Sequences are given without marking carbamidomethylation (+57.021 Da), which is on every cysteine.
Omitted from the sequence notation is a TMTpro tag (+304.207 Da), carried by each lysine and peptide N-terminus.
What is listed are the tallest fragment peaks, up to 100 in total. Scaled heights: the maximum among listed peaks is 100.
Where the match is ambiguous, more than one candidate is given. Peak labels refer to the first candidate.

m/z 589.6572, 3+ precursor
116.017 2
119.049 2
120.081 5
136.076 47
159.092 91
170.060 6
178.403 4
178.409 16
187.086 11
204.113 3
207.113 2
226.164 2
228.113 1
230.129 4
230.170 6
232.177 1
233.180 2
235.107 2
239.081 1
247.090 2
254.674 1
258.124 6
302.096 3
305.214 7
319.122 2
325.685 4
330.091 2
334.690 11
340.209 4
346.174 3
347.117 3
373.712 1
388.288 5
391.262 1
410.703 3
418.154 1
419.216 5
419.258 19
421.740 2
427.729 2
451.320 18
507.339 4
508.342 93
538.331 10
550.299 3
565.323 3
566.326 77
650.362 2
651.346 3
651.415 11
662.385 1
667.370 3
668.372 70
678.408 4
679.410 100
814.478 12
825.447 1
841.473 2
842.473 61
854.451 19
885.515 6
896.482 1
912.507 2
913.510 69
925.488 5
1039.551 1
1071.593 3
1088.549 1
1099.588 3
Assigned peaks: 451.320 -> y1 +K, 226.164 -> y1(2+), 508.342 -> y2 +G, 254.674 -> y2(2+), 668.372 -> y3 +C, 334.690 -> y3(2+), 854.451 -> y4 +W, 427.729 -> y4(2+), 925.488 -> y5 +A, 1088.549 -> y6 +Y, 419.258 -> b1 +N, 566.326 -> b2 +F, 679.410 -> b3 +L, 842.473 -> b4 +Y, 913.510 -> b5 +A, 1099.588 -> b6 +W, 650.362 -> y3-H2O, 651.346 -> y3-NH3, 419.216 -> y4-NH3(2+), 662.385 -> b3-NH3, 825.447 -> b4-NH3, 896.482 -> b5-NH3, 391.262 -> a1, 538.331 -> a2, 651.415 -> a3, 814.478 -> a4, 885.515 -> a5, 1071.593 -> a6, 207.113 -> internal YA-CO, 230.129 -> internal AW-CO, 235.107 -> internal YA, 258.124 -> internal AW, 319.122 -> internal WC-CO, 347.117 -> internal WC, 418.154 -> internal AWC, 120.081 -> F immonium, 136.076 -> Y immonium, 159.092 -> W immonium, 305.214 -> intact tag
Sequences that fit: {"NFLYAWCGK": 0.99}
Modified residues: only the fixed ones
Chemical formula: C71[13C]14H125N15[15N]4O19S
Share of listed intensity explained: 88%
Bond coverage: 8 of 8
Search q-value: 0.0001
Source protein: ATP-dependent RNA helicase A (DHX9, Q08211)
Position in protein: 6-14
Residues whose order the peaks leave open: none

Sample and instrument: Organism(s): Homo sapiens. Proteins were digested with trypsin. The spectra come from Orbitrap Fusion Lumos, and fragmentation was by HCD.